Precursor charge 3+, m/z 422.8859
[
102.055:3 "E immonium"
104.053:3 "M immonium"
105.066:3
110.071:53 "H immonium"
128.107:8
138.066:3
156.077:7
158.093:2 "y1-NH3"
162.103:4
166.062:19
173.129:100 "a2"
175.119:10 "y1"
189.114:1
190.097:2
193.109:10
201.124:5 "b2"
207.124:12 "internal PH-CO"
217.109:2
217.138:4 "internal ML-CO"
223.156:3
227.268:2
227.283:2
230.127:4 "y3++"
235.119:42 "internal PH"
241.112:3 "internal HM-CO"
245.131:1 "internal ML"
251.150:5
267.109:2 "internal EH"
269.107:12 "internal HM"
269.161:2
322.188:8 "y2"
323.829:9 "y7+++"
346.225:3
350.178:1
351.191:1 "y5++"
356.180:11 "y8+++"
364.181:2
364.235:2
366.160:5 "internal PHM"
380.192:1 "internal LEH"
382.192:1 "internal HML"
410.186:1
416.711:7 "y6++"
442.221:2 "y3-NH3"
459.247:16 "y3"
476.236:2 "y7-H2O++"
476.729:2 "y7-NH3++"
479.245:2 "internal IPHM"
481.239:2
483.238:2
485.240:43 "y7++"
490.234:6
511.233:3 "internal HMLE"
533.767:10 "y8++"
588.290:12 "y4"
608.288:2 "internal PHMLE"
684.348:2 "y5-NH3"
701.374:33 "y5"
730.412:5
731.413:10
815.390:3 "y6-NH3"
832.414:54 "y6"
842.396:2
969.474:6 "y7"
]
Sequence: SIPHMLEHFR
Match probability: 99%
Calculated mass: 1265.6339 Da
Share of listed intensity explained: 82%
Observed mass: 1265.636 Da

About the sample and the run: The proteins underwent trypsin digestion. Peptides were fragmented with HCD.